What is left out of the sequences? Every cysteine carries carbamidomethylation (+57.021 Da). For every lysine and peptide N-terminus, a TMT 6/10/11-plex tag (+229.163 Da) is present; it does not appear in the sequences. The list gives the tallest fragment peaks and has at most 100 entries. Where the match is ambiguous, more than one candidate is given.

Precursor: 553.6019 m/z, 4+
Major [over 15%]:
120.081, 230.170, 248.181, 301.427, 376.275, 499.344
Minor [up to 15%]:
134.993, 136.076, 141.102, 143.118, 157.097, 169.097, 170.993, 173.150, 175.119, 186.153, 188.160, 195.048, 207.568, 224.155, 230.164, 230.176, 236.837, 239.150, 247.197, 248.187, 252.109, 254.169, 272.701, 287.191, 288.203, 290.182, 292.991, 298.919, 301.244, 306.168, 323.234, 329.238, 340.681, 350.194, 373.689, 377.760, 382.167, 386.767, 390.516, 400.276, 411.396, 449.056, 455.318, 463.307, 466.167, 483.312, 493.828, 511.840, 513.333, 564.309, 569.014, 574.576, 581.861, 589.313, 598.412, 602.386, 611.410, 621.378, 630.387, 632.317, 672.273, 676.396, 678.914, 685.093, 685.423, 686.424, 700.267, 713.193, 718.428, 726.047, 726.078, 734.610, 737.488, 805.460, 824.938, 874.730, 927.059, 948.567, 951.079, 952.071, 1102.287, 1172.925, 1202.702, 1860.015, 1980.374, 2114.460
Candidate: VAVVRTPPKSPSASK
Confidence: high
Modified residues: only the fixed ones | Formula: C91[13C]12H178N23[15N]3O26 | Bond coverage: 13 of 14 | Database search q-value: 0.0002 | Source protein: Microtubule-associated protein tau (Mapt, P10637) | Protein positions: 518-532
Explained peaks: y1 = 376.28, y2 = 463.31, y4 = 621.38, y5 = 718.43, y6 = 805.46, y7++ = 581.86, y8++ = 630.39, y9++ = 678.91, b1 = 329.24, b2 = 400.28, b3 = 499.34, b4 = 598.41, b5++ = 377.76, b5-NH3 = 737.49, a1 = 301.24, whole tag = 230.17

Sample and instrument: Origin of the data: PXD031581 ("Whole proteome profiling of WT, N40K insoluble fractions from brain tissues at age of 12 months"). Organism(s): Mus musculus. Experimental condition: run type: fraction series; material: hippocampus; time: 12 months of age; extract: RIPA-insoluble fraction (8 M urea, 2% SDS); tmt mix: wild type and N40K transgenic; fraction: 30. The digest was prepared with trypsin. Peptides were fragmented with HCD and the spectra were recorded on Q Exactive HF.